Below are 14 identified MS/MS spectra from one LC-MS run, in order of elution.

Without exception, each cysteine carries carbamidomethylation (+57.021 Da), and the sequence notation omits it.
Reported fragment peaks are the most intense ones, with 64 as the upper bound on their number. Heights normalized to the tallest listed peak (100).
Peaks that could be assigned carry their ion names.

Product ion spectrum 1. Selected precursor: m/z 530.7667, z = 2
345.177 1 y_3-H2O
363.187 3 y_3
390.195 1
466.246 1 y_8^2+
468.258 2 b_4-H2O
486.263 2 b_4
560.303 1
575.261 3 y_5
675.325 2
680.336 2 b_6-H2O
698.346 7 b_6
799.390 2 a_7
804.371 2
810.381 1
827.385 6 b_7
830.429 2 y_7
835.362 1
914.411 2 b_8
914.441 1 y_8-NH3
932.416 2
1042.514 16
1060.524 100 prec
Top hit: ETVRPDESK
Estimated confidence: very high, 99%
Also possible: none in contention
Further peaks fit a co-eluting peptide: EQEDAVNEK (2+, m/z 531.24): 390.195 (y_3), 560.303 (y_5), 675.325 (y_6), 804.371 (y_7)

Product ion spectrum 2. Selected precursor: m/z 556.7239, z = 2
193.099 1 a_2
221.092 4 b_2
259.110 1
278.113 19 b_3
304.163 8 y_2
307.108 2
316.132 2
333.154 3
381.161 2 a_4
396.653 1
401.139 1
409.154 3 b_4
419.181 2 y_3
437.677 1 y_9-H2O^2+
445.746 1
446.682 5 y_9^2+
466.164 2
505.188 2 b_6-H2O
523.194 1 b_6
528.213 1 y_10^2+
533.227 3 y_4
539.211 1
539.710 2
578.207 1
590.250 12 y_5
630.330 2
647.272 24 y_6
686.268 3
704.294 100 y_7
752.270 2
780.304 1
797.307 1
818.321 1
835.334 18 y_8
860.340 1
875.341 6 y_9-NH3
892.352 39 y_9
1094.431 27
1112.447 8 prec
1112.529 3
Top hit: GYGMGGGNDER
Estimated confidence: very high, 99%
Also possible: none in contention

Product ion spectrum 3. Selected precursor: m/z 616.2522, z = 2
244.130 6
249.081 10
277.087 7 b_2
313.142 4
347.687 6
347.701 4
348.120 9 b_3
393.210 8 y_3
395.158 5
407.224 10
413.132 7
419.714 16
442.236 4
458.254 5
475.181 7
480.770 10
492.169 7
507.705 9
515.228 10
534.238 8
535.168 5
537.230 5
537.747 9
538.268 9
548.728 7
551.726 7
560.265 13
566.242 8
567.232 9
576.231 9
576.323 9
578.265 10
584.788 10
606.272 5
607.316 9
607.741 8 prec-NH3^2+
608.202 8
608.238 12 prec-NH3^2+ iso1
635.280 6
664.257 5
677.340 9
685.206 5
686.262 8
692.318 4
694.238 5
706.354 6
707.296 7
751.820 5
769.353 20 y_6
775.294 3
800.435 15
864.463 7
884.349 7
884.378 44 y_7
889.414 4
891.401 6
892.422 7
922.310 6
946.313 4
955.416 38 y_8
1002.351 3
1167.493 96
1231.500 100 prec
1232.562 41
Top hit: M(ox)EADFNDM(ox)VK
Estimated confidence: high, 90%
Also possible: none in contention

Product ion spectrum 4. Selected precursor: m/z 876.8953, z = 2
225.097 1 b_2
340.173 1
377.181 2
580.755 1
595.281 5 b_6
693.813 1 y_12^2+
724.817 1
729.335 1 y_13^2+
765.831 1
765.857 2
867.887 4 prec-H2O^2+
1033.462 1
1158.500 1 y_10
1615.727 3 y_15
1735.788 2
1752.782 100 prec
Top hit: HSAAEVGGWHNTAEMR
Estimated confidence: high, 90%
Also possible: none in contention

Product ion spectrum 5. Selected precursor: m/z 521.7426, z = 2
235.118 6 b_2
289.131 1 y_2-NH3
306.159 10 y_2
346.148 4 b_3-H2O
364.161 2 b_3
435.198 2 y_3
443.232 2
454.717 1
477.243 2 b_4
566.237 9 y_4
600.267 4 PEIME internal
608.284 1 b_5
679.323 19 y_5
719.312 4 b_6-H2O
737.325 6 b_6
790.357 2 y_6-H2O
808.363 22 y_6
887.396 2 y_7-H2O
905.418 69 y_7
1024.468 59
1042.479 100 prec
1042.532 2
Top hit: HPEIMEMR
Estimated confidence: very high, 99%
Also possible: none in contention

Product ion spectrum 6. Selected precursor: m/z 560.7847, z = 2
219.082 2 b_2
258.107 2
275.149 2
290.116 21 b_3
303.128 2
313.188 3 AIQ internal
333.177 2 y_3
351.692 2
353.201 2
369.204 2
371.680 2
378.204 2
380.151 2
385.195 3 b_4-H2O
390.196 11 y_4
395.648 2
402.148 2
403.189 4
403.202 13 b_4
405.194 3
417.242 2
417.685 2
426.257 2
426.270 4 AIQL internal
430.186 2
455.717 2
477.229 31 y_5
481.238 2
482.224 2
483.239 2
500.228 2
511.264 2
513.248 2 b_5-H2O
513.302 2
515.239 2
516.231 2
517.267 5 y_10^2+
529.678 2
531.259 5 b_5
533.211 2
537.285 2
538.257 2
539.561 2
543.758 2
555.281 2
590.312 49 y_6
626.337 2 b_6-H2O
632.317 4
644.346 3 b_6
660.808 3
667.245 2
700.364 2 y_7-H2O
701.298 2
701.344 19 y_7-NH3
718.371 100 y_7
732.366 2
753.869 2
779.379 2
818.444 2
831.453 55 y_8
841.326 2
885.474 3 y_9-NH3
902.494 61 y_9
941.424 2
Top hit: SMAIQLSGGEK
Estimated confidence: very high, 99%
Also possible: none in contention

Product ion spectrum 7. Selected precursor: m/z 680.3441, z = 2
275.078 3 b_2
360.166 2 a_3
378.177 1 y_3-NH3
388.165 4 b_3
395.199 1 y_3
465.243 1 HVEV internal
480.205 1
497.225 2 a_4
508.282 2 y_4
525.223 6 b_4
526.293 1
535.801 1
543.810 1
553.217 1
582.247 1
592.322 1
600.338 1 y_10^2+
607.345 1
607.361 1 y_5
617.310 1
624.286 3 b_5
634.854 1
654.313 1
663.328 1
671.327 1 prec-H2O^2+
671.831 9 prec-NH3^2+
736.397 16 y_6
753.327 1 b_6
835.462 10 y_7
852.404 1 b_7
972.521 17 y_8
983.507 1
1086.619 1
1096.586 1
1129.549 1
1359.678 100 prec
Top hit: CNLHVEVLYGR
Estimated confidence: very high, 99%
Also possible: none in contention

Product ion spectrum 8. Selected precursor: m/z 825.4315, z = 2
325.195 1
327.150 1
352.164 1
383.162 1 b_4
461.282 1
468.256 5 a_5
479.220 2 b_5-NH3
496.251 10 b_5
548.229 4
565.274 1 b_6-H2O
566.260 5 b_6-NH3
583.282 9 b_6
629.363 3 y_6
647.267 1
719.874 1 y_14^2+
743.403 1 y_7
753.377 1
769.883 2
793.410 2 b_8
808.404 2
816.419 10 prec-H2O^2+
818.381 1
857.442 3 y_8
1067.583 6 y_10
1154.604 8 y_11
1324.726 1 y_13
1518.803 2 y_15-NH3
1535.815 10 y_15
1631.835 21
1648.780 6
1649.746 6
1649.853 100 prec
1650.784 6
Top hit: NPNGLSPLNNPASNLK
Estimated confidence: very high, 99%
Also possible: none in contention

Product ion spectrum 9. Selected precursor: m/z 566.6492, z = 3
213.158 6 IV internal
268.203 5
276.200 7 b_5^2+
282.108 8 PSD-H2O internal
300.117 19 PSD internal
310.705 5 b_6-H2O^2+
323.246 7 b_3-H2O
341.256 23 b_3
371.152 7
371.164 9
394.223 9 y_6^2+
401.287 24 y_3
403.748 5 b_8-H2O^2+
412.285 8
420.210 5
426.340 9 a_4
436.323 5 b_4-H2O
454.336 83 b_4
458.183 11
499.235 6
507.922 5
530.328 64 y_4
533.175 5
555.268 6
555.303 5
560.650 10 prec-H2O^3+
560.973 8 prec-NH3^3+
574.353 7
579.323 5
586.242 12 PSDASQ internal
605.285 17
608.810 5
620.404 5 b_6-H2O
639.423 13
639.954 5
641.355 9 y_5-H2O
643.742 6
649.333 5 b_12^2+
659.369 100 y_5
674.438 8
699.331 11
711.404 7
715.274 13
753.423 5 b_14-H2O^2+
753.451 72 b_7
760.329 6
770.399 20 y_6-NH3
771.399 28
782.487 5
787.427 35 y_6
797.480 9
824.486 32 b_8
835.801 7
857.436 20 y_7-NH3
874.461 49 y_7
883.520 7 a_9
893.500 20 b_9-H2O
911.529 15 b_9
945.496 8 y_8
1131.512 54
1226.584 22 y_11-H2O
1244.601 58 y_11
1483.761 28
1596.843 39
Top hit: KIVLPSDASQEELLR
Estimated confidence: very high, 99%
Also possible: none in contention

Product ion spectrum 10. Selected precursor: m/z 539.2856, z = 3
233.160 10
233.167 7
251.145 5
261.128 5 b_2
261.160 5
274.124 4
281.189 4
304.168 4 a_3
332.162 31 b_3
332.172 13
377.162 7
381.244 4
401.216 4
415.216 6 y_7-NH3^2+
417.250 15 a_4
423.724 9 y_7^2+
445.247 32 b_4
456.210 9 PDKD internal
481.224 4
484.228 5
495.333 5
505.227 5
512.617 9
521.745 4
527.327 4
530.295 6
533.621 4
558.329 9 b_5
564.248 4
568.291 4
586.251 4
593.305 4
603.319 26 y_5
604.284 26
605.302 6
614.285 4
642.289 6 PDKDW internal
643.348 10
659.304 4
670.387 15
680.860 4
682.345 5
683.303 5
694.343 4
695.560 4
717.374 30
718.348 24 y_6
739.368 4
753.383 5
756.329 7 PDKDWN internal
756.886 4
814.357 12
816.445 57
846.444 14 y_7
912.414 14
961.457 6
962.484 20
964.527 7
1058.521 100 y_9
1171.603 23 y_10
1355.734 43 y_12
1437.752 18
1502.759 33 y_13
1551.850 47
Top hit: IM(ox)ALIPDKDWNGVK
Estimated confidence: very high, 99%
Also possible: none in contention

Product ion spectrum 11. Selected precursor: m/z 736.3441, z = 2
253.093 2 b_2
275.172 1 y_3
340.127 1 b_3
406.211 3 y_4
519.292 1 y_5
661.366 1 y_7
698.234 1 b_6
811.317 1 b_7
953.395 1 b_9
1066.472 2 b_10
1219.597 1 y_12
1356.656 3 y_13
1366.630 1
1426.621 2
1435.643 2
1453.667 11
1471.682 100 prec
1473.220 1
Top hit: DHSNDELAAIMAGK
Estimated confidence: high, 90%
Also possible: none in contention

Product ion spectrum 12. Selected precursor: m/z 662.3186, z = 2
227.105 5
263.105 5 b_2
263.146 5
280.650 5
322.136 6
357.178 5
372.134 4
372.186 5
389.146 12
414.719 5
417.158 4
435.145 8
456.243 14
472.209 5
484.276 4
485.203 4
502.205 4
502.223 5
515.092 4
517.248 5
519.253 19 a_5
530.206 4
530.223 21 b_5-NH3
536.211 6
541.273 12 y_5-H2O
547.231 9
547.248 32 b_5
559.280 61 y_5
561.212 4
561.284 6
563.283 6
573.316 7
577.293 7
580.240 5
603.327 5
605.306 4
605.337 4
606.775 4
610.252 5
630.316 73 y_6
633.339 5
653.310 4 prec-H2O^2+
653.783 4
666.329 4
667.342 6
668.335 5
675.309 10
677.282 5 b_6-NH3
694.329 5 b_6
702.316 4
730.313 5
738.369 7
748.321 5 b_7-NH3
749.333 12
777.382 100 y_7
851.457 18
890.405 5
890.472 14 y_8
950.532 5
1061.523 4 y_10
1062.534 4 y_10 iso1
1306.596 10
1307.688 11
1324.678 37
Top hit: FDGNLFAPEASR
Estimated confidence: high, 90%
Also possible: none in contention

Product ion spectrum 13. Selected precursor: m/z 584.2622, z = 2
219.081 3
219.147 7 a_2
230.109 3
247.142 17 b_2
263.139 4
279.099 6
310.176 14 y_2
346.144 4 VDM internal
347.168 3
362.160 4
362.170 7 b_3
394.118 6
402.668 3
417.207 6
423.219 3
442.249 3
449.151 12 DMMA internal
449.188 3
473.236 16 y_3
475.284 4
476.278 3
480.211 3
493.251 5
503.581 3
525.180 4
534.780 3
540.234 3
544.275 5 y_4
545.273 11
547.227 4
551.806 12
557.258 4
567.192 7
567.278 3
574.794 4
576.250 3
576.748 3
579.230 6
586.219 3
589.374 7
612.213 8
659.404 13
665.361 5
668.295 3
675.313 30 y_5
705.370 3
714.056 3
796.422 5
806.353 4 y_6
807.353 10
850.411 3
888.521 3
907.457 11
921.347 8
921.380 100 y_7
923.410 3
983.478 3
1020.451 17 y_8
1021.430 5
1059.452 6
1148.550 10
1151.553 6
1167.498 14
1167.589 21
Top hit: FVDMMAYYK
Estimated confidence: very high, 99%
Also possible: none in contention

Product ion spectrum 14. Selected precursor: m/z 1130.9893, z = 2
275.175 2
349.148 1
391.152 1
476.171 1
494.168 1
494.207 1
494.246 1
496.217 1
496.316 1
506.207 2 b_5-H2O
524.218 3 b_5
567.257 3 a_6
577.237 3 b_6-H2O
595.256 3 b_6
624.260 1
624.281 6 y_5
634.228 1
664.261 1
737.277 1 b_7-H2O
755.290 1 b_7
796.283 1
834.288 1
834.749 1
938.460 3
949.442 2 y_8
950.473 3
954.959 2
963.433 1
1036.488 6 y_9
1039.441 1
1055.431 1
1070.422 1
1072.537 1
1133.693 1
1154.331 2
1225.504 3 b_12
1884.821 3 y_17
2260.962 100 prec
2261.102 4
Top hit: TGSMFACDQAGVSPDIMCVSK
Estimated confidence: high, 90%
Also possible: none in contention

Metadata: The sample under study is from Akkermansia muciniphila ATCC BAA-835. Recorded for this sample: strain: ATCC BAA-835; treatment: monoculture; medium: BHI base medium; material: cell pellet; time: 24 h. Digestion protease: trypsin. MS instrument: timsTOF Pro.